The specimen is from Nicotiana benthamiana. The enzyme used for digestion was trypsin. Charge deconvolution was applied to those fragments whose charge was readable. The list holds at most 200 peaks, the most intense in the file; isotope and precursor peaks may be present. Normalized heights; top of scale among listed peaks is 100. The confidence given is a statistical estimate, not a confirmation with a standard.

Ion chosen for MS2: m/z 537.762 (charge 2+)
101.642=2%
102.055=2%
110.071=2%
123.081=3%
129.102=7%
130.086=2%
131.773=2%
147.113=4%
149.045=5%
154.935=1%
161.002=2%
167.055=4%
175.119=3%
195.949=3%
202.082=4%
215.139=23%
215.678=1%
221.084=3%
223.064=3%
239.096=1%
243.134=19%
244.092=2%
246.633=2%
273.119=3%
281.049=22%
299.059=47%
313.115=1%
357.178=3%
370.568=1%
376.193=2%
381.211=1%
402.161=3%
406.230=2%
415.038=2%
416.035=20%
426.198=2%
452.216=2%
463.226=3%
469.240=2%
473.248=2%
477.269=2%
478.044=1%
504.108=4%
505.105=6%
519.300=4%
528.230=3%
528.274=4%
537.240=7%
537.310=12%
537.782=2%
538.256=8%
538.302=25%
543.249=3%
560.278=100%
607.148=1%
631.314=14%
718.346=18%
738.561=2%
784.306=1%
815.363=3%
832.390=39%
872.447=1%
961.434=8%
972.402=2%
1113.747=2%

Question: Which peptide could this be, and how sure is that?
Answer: LENSAPSGSGR
Est. probability: 99%
Not ruled out: none close

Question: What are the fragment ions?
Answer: 102.06: immonium E, 175.12: y1, 202.08: int NS, 215.14: a2, 243.13: b2, 244.09: int EN, 273.12: int NSA, 357.18: b3, 376.19: y4, 402.16: int ENSA, 426.20: b4-H2O, 463.23: y5, 543.25: y6-NH3, 560.28: y6, 631.31: y7, 718.35: y8, 815.36: y9-NH3, 832.39: y9, 961.43: y10